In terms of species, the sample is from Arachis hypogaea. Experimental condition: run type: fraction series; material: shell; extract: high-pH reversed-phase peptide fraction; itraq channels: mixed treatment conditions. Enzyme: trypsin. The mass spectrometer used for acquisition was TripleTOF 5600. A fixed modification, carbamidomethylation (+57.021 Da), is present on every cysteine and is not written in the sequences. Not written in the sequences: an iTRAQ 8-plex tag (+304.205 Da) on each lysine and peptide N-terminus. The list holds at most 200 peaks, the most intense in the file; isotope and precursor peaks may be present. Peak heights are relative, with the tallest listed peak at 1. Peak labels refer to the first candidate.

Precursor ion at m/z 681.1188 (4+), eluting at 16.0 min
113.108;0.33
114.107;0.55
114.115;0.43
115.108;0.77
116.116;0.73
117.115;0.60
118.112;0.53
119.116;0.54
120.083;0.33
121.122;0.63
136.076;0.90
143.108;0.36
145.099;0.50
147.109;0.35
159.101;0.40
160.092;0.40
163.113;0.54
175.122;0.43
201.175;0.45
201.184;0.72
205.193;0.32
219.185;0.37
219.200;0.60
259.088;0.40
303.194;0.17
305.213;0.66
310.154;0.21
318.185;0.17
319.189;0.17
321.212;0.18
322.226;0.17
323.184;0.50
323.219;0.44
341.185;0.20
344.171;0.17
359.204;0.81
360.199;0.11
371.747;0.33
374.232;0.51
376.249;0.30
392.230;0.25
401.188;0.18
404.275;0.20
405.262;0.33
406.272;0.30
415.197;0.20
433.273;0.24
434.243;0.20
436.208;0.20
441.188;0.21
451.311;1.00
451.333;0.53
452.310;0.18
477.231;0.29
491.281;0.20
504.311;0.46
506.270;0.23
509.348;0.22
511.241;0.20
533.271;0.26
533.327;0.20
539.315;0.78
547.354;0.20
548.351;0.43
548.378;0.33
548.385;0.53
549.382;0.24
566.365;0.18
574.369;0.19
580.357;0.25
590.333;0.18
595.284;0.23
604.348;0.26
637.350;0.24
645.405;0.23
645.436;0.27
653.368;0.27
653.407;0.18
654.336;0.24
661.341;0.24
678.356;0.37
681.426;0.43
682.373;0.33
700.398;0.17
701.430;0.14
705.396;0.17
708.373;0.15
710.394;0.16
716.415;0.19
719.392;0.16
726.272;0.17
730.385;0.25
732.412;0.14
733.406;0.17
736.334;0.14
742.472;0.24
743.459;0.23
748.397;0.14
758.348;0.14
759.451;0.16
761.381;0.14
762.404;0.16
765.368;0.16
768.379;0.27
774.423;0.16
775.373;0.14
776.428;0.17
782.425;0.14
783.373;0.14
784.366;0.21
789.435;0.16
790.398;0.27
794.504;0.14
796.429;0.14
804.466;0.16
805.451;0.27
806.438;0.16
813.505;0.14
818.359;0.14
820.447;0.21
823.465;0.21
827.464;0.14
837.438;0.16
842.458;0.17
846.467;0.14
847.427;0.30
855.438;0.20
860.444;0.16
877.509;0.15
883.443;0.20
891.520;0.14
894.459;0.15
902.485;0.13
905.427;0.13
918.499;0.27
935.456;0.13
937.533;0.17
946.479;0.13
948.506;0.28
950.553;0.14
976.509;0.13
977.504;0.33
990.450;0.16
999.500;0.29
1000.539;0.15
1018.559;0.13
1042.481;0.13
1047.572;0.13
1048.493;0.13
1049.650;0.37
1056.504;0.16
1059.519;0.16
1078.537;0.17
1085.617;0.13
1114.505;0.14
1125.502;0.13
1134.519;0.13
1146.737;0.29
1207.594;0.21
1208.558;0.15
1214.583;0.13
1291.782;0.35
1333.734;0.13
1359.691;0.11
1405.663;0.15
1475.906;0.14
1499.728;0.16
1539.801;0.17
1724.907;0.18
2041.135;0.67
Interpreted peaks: 451.311: y1 +K; 548.378: y2 +P; 645.436: y3 +P; 323.219: y3^2; 742.472: y4 +P; 371.747: y4^2; 1049.650: y7 +PPL; 1146.737: y8 +P; 433.273: b1 +Q; 504.311: b2 +A; 732.412: b4 +PM; 789.435: b5 +G; 1000.539: b7-H2O; 305.213: tag ion; 113.108: tag reporter; 114.107: tag reporter; 114.115: tag reporter; 115.108: tag reporter; 116.116: tag reporter; 117.115: tag reporter; 118.112: tag reporter; 119.116: tag reporter; 121.122: tag reporter; 549.382: y2 M+1
Hits:
1. QAPMGTQTAAAATAPPPLPPPK (probable)
Precursor mass error: -25.1 ppm
Share of listed intensity explained: 23%
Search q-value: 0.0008
From protein: Transmembrane protein (DS421_19g641610, A0A6B9V643)
Taxon: Arachis hypogaea
Measured neutral mass: 2720.446 Da